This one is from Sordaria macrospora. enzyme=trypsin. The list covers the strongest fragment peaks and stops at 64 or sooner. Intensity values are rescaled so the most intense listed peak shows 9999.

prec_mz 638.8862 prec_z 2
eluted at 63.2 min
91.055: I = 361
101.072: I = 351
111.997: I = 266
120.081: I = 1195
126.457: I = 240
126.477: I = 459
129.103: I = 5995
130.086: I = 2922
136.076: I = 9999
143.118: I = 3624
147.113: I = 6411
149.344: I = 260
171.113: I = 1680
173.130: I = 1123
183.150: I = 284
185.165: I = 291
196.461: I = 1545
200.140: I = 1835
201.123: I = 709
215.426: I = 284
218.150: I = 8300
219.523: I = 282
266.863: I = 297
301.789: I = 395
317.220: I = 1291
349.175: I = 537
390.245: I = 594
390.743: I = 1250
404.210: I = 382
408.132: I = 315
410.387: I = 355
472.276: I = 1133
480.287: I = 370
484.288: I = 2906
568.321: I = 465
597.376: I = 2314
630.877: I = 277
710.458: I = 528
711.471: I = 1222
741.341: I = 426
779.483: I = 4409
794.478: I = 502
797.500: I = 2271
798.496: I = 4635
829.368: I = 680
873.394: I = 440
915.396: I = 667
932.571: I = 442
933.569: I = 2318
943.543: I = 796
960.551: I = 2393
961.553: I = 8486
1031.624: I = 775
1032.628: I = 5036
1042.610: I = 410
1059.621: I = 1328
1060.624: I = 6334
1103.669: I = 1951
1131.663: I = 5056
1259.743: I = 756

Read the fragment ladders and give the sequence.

The 2+ precursor at m/z 638.8862 corresponds to a neutral mass of 1275.758 Da.

y ladder, starting at 19.018 for water plus a proton, read from the C-terminus:
y1 147.113: +128.095 = K
y2 218.150: +71.037 = A
y3 317.220: +99.070 = V
y4 480.287: +163.067 = Y
Remaining mass between the last y ion and MH+: 796.48 = unidentified residues

The b-ion series, read from the N-terminus, with a start of 1.007 (one proton):
b? 484.288: +483.281 = unidentified residues
b? 597.376: +113.088 = L/I
b? 710.458: +113.082 = L/I
b? 797.500: +87.042 = S
b? 960.551: +163.051 = Y
b? 1059.621: +99.070 = V
What is left from the last b ion to MH+ less water: 199.13 = maybe A + K; order not shown

That gives {483.281}LLSYVAK; these steps do not settle the rest. I and L are not distinguished.

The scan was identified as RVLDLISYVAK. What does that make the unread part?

483.281: RVLD, 483.281 by calculation
Total: 1275.755 Da calculated, 1275.758 Da from the precursor.

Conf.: high, 99%
Marked peaks: 129.103 [y1-H2O] | 130.086 [y1-NH3] | 136.076 [imm(Y)] | 143.118 [VA-CO internal] | 147.113 [y1] | 171.113 [VA internal] | 200.140 [y2-H2O] | 201.123 [y2-NH3] | 218.150 [y2] | 317.220 [y3] | 390.245 [b7-H2O 2+] | 480.287 [y4] | 484.288 [b4] | 597.376 [b5] | 710.458 [b6] | 779.483 [b7-H2O] | 797.500 [b7] | 960.551 [b8] | 1031.624 [a9] | 1042.610 [b9-NH3] | 1059.621 [b9]